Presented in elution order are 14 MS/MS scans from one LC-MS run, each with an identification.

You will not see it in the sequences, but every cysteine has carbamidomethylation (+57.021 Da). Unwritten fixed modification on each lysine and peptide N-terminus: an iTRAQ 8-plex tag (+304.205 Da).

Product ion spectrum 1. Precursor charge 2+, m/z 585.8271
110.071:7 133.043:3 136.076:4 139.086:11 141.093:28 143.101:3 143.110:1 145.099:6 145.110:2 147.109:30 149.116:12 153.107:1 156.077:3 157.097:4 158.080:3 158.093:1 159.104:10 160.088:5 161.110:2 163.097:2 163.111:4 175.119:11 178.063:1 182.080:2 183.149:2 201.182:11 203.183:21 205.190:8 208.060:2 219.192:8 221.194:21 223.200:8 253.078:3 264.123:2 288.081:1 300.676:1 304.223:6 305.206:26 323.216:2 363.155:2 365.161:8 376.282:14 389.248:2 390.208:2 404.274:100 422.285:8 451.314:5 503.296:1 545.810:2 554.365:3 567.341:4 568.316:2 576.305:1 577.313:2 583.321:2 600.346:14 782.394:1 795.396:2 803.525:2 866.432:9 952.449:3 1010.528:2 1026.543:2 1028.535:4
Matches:
#1 ANYETIR (prob. 0.85)
#2 none of these (prob. 0.15)
Matched intensity: 7%
Bond coverage: 3 of 6
Protein's organism: Penaeus vannamei
Annotation: y1 = 175.12 | b5-NH3 = 866.43 | Y immonium = 136.08 | y3 = 389.25 | precursor-NH3++ = 577.31 | y6 = 795.40 | y1-NH3 = 158.09 | b4 = 782.39

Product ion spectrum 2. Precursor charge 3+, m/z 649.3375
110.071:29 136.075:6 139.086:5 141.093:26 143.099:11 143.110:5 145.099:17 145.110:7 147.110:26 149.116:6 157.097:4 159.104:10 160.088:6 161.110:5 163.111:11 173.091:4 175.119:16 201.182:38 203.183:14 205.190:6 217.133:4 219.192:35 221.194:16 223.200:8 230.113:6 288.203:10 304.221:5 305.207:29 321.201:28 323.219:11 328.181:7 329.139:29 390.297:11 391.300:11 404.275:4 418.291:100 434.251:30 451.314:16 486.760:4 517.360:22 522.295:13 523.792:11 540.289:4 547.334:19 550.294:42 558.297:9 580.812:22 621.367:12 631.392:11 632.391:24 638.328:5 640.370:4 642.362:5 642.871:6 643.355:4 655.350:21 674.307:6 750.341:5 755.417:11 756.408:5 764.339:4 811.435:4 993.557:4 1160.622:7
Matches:
#1 RIVEEDNMPPTGQR (prob. 0.90)
Matched intensity: 11%
Bond coverage: 5 of 13
Protein's organism: Penaeus vannamei
Annotation: b7++ = 580.81 | y6 = 655.35 | y1 = 175.12 | b6++ = 523.79 | y5 = 558.30 | y6++ = 328.18 | b7 = 1160.62 | y6-NH3 = 638.33 | y5-H2O = 540.29

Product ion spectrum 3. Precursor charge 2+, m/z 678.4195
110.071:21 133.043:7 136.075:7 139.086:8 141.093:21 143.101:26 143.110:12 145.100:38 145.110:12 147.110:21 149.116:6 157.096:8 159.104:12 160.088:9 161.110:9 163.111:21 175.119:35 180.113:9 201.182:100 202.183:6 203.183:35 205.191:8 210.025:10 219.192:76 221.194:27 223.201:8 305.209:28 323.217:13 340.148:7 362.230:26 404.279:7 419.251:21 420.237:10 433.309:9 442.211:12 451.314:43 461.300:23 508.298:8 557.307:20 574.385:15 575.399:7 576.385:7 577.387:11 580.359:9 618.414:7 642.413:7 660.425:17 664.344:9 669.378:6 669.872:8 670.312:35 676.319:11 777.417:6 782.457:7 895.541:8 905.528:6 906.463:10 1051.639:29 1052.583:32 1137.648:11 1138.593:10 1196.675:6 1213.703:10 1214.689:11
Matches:
#1 GVLTTEK (prob. 0.90)
Matched intensity: 14%
Bond coverage: 5 of 6
Protein's organism: Penaeus vannamei
Annotation: y1 = 451.31 | b1 = 362.23 | b2 = 461.30 | b3 = 574.39 | a2 = 433.31 | y2 = 580.36 | y5 = 895.54 | y4 = 782.46 | b6 = 905.53

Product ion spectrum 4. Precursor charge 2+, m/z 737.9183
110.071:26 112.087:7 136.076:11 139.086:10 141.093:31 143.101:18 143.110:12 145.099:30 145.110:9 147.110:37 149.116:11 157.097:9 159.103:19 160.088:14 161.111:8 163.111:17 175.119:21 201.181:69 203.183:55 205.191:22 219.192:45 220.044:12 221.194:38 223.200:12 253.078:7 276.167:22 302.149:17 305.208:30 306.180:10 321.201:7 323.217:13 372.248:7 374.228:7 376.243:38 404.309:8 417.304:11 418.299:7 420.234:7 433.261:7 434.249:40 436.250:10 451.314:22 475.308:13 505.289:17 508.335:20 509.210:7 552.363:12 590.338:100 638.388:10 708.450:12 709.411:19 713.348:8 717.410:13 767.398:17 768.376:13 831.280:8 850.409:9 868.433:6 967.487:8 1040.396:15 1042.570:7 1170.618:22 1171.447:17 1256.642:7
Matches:
#1 EAFDTVGK (prob. 0.90)
Matched intensity: 15%
Bond coverage: 6 of 7
Annotation: b1 = 434.25 | whole tag = 305.21 | y1 = 451.31 | y2 = 508.34 | b2 = 505.29 | b4 = 767.40 | y4 = 708.45 | b5-H2O = 850.41 | b6 = 967.49 | b5 = 868.43

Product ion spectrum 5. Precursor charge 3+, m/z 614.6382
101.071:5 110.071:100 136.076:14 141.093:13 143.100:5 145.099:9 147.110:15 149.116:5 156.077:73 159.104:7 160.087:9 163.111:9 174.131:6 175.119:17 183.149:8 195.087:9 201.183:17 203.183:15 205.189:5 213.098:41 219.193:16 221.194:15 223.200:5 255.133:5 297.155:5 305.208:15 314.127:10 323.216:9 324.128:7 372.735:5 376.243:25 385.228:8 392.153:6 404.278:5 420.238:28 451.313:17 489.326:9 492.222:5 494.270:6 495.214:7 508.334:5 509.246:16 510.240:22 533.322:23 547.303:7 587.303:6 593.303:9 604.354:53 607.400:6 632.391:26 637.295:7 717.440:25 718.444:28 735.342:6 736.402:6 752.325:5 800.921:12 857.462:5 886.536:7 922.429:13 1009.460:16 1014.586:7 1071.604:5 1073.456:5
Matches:
#1 DIVHSGLDYSM[Oxidation]ER (prob. 0.90)
Matched intensity: 29%
Bond coverage: 5 of 12
Annotation: H immonium = 110.07 | b1 = 420.24 | b3 = 632.39 | b2 = 533.32 | y1 = 175.12 | y9-CH4SO = 1009.46 | Y immonium = 136.08 | y8-CH4SO = 922.43 | precursor-CH4SO+++ = 593.30 | b4++ = 385.23 | y5-CH4SO = 637.30 | y9 = 1073.46

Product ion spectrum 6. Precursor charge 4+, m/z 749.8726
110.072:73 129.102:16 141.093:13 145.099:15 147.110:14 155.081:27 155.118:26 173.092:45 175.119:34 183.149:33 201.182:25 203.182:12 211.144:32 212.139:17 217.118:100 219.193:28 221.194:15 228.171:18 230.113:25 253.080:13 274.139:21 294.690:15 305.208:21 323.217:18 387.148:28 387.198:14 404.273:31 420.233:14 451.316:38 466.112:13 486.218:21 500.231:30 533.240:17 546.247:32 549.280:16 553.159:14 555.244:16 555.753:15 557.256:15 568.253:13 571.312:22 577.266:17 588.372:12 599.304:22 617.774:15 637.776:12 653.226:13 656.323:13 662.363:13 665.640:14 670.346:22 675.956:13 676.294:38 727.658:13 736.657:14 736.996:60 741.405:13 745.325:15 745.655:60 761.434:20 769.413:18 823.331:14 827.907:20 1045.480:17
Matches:
#1 EDLVVNCAHPGYVDTDMTSHK (prob. 0.90)
Matched intensity: 15%
Bond coverage: 7 of 20
Protein's organism: Penaeus vannamei
Annotation: H immonium = 110.07 | y1 = 451.32 | b4 = 761.43 | y12++ = 827.91 | b16++ = 1045.48 | b2 = 549.28 | y2++ = 294.69 | b3 = 662.36 | y2 = 588.37

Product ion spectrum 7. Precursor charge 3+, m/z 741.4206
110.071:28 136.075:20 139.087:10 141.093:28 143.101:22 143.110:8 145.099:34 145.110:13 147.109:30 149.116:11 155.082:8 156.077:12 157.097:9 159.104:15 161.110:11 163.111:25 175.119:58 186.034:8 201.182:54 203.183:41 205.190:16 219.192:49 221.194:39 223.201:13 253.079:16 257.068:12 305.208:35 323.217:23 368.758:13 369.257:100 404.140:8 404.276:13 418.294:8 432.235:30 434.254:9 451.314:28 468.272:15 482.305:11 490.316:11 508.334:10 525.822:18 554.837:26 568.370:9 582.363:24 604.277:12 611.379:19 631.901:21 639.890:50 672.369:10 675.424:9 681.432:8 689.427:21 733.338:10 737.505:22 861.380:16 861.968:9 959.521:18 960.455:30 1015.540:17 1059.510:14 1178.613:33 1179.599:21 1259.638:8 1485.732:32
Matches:
#1 KPESLVVQEGDWAR (prob. 0.99)
Matched intensity: 30%
Bond coverage: 10 of 13
Annotation: b1++ = 369.26 | y1 = 175.12 | y13 = 1485.73 | y3 = 432.24 | y8 = 960.46 | b5++ = 582.36 | b1 = 737.51 | b6++ = 631.90 | b4++ = 525.82 | y7 = 861.38 | y9 = 1059.51 | y5 = 604.28 | b3++ = 482.31 | y6 = 733.34 | y11 = 1259.64 | b7++ = 681.43

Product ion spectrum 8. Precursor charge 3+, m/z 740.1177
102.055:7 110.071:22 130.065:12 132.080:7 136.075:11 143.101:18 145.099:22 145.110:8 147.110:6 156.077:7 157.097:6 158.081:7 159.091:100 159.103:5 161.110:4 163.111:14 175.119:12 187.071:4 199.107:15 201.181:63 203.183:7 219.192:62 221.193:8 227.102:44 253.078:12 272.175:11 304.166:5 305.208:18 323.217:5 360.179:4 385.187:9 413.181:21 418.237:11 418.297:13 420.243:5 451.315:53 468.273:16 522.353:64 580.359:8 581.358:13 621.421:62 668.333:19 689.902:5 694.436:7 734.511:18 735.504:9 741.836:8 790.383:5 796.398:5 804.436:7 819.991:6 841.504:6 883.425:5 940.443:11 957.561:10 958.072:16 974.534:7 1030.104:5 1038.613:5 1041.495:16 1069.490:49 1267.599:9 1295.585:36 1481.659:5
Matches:
#1 YIIFHIKDEK (prob. 0.90)
Matched intensity: 16%
Bond coverage: 6 of 9
Protein's organism: Penaeus vannamei
Annotation: y1 = 451.32 | H immonium = 110.07 | whole tag = 305.21 | b1 = 468.27 | b2 = 581.36 | Y immonium = 136.08 | y2 = 580.36 | E immonium = 102.06 | b3 = 694.44 | b4 = 841.50 | b8++ = 819.99

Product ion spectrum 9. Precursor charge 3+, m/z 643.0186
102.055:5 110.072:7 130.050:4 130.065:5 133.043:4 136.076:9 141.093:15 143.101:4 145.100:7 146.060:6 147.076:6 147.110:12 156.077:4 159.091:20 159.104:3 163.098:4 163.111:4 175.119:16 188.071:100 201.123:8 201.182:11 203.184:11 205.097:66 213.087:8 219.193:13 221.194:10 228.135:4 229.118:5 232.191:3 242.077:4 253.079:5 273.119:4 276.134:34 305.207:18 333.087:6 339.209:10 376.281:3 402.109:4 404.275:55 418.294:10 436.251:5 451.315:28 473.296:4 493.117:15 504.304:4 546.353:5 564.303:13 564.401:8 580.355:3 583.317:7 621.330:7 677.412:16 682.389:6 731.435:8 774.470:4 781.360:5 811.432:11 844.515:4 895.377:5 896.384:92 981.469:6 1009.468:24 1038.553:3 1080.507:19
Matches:
#1 MFVELNPDPEK (prob. 0.90)
Matched intensity: 12%
Bond coverage: 8 of 10
Protein's organism: Penaeus vannamei
Annotation: y1 = 451.32 | y3 = 677.41 | b4 = 811.43 | y3++ = 339.21 | b2 = 583.32 | b3 = 682.39 | b1 = 436.25 | E immonium = 102.06 | b6 = 1038.55 | y2 = 580.36

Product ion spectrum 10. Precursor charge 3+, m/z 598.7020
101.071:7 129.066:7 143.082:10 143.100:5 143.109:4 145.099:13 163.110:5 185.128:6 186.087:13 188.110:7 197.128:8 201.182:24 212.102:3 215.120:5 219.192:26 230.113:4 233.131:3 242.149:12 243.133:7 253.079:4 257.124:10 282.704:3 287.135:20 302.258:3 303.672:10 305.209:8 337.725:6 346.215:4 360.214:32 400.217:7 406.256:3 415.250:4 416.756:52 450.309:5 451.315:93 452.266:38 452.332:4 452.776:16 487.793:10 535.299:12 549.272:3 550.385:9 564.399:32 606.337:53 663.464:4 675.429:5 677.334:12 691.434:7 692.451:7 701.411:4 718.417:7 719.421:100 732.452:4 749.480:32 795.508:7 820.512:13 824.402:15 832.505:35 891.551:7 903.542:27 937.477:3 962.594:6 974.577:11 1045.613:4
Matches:
#1 TEALIAAAGQIK (prob. 0.99)
Matched intensity: 57%
Bond coverage: 11 of 11
Protein's organism: Penaeus vannamei
Annotation: b4 = 719.42 | y1 = 451.32 | b3 = 606.34 | b5 = 832.51 | y2 = 564.40 | y4 = 749.48 | b6 = 903.54 | int GQ = 186.09 | y5 = 820.51 | b2 = 535.30 | int QI = 242.15 | b7 = 974.58 | int AA = 143.08 | int AGQ = 257.12 | whole tag = 305.21 | y6 = 891.55 | Q immonium = 101.07 | int AG = 129.07 | y3 = 692.45 | y7 = 962.59 | int AL = 185.13 | y3-NH3 = 675.43 | b4-H2O = 701.41 | b8 = 1045.61 | y4-NH3 = 732.45 | b1 = 406.26 | y2++ = 282.70

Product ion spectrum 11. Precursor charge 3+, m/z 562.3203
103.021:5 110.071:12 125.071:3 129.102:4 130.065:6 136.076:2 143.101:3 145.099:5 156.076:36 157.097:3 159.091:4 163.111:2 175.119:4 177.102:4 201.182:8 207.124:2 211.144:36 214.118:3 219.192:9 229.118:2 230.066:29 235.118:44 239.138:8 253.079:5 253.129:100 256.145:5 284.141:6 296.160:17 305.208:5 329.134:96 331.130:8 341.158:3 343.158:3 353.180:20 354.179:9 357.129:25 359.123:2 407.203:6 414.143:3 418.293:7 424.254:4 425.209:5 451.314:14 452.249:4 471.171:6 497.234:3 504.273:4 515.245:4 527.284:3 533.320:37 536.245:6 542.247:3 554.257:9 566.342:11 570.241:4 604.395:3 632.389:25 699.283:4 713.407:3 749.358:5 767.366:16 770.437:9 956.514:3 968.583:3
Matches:
#1 IDVPWGFDK (prob. 0.99)
Matched intensity: 17%
Bond coverage: 8 of 8
Protein's organism: Penaeus vannamei
Annotation: b2 = 533.32 | b3 = 632.39 | y1 = 451.31 | y2 = 566.34 | y4 = 770.44 | b1 = 418.29 | whole tag = 305.21 | W immonium = 159.09 | y3 = 713.41 | y6++ = 527.28 | a3 = 604.40 | y5 = 956.51

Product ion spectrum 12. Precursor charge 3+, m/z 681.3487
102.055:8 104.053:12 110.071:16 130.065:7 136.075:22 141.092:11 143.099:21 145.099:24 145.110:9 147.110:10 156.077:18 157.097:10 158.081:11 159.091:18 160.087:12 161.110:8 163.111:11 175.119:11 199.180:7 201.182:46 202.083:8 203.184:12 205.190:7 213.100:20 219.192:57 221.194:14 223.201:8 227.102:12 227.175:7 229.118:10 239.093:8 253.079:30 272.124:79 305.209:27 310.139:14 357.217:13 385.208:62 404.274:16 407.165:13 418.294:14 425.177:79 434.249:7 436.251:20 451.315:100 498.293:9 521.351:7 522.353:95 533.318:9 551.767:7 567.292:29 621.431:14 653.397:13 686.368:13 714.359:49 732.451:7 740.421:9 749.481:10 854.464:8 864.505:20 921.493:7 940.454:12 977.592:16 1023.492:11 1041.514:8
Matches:
#1 MMFPETFNSMAK (prob. 0.99)
Matched intensity: 32%
Bond coverage: 10 of 11
Protein's organism: Penaeus vannamei
Annotation: y1 = 451.32 | y2 = 522.35 | b3 = 714.36 | b2 = 567.29 | whole tag = 305.21 | b1 = 436.25 | y3 = 653.40 | a3 = 686.37 | b5 = 940.45 | M immonium = 104.05 | b6-H2O = 1023.49 | y4 = 740.42 | E immonium = 102.06 | y5 = 854.46 | b6 = 1041.51

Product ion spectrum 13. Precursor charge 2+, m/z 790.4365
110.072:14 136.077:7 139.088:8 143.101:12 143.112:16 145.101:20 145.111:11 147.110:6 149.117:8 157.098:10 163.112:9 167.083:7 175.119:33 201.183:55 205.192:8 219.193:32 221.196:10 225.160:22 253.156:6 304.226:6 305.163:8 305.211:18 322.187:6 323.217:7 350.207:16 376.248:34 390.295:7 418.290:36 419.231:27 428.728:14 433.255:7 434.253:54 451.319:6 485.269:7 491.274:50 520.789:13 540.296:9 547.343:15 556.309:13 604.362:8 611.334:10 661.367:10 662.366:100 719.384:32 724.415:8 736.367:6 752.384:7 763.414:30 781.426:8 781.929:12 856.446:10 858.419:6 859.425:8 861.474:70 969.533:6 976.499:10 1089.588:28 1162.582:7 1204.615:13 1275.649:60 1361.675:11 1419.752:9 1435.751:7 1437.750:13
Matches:
#1 ADLDHLAAFFR (prob. 0.90)
Matched intensity: 38%
Bond coverage: 10 of 10
Protein's organism: Penaeus vannamei
Annotation: y7 = 861.47 | b2 = 491.27 | b1 = 376.25 | y1 = 175.12 | b4 = 719.38 | y9 = 1089.59 | whole tag = 305.21 | H immonium = 110.07 | b5++ = 428.73 | b8++ = 556.31 | y10 = 1204.62 | b7++ = 520.79 | precursor-H2O++ M+1 = 781.93 | y5 = 611.33 | b5 = 856.45 | y8 = 976.50 | y4 = 540.30 | precursor-H2O++ = 781.43 | y2-NH3 = 305.16 | b3 = 604.36 | y6 = 724.42 | b6++ = 485.27 | y2 = 322.19 | b6 = 969.53

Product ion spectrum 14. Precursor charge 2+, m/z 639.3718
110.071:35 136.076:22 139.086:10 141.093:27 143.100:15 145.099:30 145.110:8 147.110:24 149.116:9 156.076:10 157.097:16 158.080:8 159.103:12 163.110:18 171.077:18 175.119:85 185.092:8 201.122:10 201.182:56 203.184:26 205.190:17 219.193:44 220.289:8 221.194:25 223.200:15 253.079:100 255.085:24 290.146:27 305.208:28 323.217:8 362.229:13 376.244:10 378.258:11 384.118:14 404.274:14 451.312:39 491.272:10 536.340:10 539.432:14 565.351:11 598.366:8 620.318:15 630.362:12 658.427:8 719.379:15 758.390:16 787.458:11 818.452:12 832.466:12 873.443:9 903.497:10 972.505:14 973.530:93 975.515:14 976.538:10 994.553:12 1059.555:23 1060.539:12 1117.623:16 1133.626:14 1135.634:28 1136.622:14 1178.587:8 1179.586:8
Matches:
#1 GEEVLATVR (prob. 0.90)
Matched intensity: 17%
Bond coverage: 7 of 8
Annotation: y1 = 175.12 | whole tag = 305.21 | b4 = 719.38 | b3 = 620.32 | b1 = 362.23 | b5 = 832.47 | precursor-H2O++ = 630.36 | y7 = 787.46 | b6 = 903.50 | b2 = 491.27 | y6 = 658.43

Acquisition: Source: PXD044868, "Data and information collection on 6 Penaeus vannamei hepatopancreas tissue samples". Species: Penaeus vannamei. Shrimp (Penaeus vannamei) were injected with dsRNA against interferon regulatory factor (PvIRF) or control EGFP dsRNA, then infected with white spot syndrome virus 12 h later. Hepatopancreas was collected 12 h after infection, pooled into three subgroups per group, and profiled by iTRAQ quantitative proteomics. Hepatopancreas protein extraction, iTRAQ labelling of pooled subgroups (3 per group), LC-MS/MS on a Q Exactive HF. Sample details: material: hepatopancreas; treatment: white spot syndrome virus infection; time: 12 h post infection. Protease: trypsin. The instrument was Q Exactive HF.